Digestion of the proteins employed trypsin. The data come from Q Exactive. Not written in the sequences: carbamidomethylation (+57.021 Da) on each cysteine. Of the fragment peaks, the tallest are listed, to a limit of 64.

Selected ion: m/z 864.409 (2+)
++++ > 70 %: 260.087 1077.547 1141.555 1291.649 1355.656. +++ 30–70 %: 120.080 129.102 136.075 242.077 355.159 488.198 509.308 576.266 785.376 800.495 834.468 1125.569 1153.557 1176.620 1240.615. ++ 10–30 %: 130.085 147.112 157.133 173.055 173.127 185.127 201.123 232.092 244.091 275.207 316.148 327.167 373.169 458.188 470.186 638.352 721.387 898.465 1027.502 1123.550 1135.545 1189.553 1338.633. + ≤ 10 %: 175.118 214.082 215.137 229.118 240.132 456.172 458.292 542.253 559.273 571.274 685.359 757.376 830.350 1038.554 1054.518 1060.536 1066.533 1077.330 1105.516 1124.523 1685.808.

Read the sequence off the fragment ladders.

The precursor's neutral mass is 1726.803 Da, given m/z 864.409 and charge 2+.

y series, C-terminal residue first, counted from water plus a proton (19.018):
y1 147.112: +128.094 = K
y2 275.207: +128.095 = K
y4 509.308: +234.101 = a gap that may be A + Y, or F + S, or H + P (this step gives no order)
y5 638.352: +129.044 = E
y6 785.376: +147.024 = M(+15.99)
y7 898.465: +113.089 = L/I
y8 1027.502: +129.037 = E
y9 1141.555: +114.053 = N
y10 1240.615: +99.060 = V
y11 1355.656: +115.041 = D
Delta (MH+ - last y): 372.15 = tentatively W + W

b-ion ladder, read starting at the N-terminus, from a single proton (1.007):
b2 173.055: +172.048 = a gap that may be D + G (this step gives no order)
b3 260.087: +87.032 = S
b4 373.169: +113.082 = L/I
b5 488.198: +115.029 = D
b ion 830.350: +342.152 = a gap that this step does not resolve

The steps fix <172.048>SLDVNELM(+15.99)E<234.101>KK, where a mass stands for residues that they leave open. Any L could be I.

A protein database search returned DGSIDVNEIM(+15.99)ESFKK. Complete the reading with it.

DG accounts for the 172.048 gap (calc. 172.048).
SF accounts for the 234.101 gap (calc. 234.100).
The whole peptide comes to 1726.808 Da, against 1726.803 measured.

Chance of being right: 0.99
Ions assigned:
120.08  immonium F
129.10  y1-H2O
130.09  y1-NH3
147.11  y1
173.06  b2
173.13  SI-CO internal
201.12  SI internal
229.12  ID internal
232.09  a3
242.08  b3-H2O
244.09  NE internal
260.09  b3
275.21  y2
316.15  SID internal
355.16  b4-H2O
373.17  b4
458.19  DVNE internal
470.19  b5-H2O
488.20  b5
509.31  y4
571.27  y9++
638.35  y5
721.39  y6-CH4SO
785.38  y6
830.35  b8
834.47  y7-CH4SO
898.47  y7
1027.50  y8
1077.55  y9-CH4SO
1123.55  y9-H2O
1124.52  y9-NH3
1141.56  y9
1176.62  y10-CH4SO
1240.62  y10
1291.65  y11-CH4SO
1338.63  y11-NH3
1355.66  y11